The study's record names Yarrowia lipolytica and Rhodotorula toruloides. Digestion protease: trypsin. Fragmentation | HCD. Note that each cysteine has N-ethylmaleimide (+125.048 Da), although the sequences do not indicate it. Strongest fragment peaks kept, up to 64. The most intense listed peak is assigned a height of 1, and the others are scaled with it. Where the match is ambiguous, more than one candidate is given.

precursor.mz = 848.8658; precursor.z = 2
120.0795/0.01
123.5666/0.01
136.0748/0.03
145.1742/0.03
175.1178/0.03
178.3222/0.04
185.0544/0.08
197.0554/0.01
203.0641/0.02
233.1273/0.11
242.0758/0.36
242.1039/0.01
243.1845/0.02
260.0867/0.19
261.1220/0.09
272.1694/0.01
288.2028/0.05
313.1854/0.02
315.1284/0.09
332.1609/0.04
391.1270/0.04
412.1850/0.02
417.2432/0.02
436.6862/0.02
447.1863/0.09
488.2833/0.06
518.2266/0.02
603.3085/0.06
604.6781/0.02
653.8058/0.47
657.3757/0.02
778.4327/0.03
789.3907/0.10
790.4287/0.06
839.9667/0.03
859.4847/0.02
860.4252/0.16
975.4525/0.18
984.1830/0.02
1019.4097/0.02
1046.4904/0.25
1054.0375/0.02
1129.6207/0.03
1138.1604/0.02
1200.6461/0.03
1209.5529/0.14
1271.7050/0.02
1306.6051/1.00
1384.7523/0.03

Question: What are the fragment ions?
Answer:
175.1178  y1
288.2028  y2
417.2432  y3
488.2833  y4
603.3085  y5
789.3907  y6
860.4252  y7
975.4525  y8
1046.4904  y9
1209.5529  y10
1306.6051  y11
653.8058  y11++
203.0641  b2
260.0867  b3
391.1270  b4
185.0544  b2-H2O
242.0758  b3-H2O
233.1273  int. PY-CO
261.1220  int. PY
332.1609  int. PYA
447.1863  int. PYAD
518.2266  int. PYADA
136.0748  immonium Y

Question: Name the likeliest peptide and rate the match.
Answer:
* DSGMPYADAWDAELR, probability 99%

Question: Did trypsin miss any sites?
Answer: None.

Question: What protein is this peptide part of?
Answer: Uncharacterized protein (AAT19DRAFT_13166, A0A2T0ADS7, Rhodotorula toruloides), residues 605 to 619.

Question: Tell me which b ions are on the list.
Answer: b2, b3 and b4.